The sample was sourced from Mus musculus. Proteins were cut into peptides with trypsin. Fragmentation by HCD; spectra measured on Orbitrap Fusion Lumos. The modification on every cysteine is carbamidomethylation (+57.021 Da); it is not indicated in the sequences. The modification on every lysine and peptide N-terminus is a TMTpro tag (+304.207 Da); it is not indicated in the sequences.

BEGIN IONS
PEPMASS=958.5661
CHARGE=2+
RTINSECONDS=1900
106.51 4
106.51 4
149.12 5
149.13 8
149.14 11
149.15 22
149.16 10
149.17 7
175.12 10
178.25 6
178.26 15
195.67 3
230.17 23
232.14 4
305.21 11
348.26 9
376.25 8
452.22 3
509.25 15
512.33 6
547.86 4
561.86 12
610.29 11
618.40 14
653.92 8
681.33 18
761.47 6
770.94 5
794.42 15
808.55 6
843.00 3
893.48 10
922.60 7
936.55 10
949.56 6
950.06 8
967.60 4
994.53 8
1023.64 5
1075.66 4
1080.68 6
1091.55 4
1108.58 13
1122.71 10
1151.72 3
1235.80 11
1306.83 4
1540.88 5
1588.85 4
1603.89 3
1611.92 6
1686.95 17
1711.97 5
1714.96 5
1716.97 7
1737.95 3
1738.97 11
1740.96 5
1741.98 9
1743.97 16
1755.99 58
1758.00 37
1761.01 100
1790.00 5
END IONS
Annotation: 175.12 y1 +R | 232.14 y2 +G | 452.22 y4 +GY | 509.25 y5 +G | 610.29 y6 +T | 681.33 y7 +A | 794.42 y8 +I | 893.48 y9 +V | 994.53 y10 +T | 1108.58 y11 +N | 1540.88 y12 +K | 770.94 y12++ | 376.25 b1 +A | 808.55 b2 +K | 922.60 b3 +N | 1023.64 b4 +T | 1122.71 b5 +V | 1235.80 b6 +I | 618.40 b6++ | 1306.83 b7 +A | 653.92 b7++ | 761.47 b10++ +TGG | 843.00 b11++ +Y | 1091.55 y11-NH3 | 348.26 a1 | 949.56 precursor-H2O++ | 950.06 precursor-NH3++ | 305.21 tag ion
Likeliest peptide: AKNTVIATGGYGR
How sure: 99%
Elemental formula: C72[13C]14H144N20[15N]4O24
Intensity explained: 34%
Backbone bonds with an ion: 12 of 12
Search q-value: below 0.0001
Source protein: Succinate dehydrogenase [ubiquinone] flavoprotein subunit, mitochondrial (Sdha, Q8K2B3)
Position in protein: 249-261
Protein's organism: Mus musculus